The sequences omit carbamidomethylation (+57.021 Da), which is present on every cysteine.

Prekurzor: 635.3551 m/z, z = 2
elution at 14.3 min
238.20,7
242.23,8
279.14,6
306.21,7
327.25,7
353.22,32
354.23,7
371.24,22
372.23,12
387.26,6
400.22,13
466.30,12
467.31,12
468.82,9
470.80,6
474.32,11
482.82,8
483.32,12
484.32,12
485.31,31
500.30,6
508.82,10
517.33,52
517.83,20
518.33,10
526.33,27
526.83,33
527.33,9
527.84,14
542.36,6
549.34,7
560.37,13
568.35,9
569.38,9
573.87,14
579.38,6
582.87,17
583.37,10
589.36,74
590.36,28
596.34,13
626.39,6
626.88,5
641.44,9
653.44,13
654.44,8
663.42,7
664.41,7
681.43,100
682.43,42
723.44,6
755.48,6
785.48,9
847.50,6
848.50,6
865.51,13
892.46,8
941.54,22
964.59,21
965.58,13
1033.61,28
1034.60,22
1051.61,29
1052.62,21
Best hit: IKNEPVPSVSIS
ID confidence: 99%
Molecular formula: C56H96N14O19; Theoretical neutral mass: 1268.6976 Da; Error: -1.6 ppm; Share of listed intensity explained: 52%; Source protein: 1-acyl-sn-glycerol-3-phosphate acyltransferase (SLC1, P33333); Residues: 276-287; Protein's organism: Saccharomyces cerevisiae
Matched peaks:
306.21,y3 +SIS
589.36,y6 +PSV
785.48,y8 +PV
242.23,b2 +IK
485.31,b4 +NE
681.43,b6 +PV
865.51,b8 +PS
964.59,b9 +V
482.82,b9++
1051.61,b10 +S
526.33,b10++
582.87,b11++ +I
387.26,y4-H2O
474.32,y5-H2O
663.42,b6-H2O
664.41,b6-NH3
847.50,b8-H2O
1033.61,b10-H2O
653.44,a6
626.39,p-H2O++
590.36,y6 iso1
682.43,b6 iso1
965.58,b9 iso1
1052.62,b10 iso1

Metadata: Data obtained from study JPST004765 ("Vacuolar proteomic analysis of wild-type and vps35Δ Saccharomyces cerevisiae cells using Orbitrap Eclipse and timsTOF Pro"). This sample is of Saccharomyces cerevisiae origin. Vacuoles isolated from stationary-phase yeast cells; label-free LC-MS/MS acquired on Orbitrap Eclipse and timsTOF Pro for cross-validation. Conditions of this sample: strain: BY4741; material: isolated vacuoles; genotype: vps35 deletion; time: stationary phase. Digest: trypsin. Fragments were measured at unit resolution, so match them within 0.5 m/z.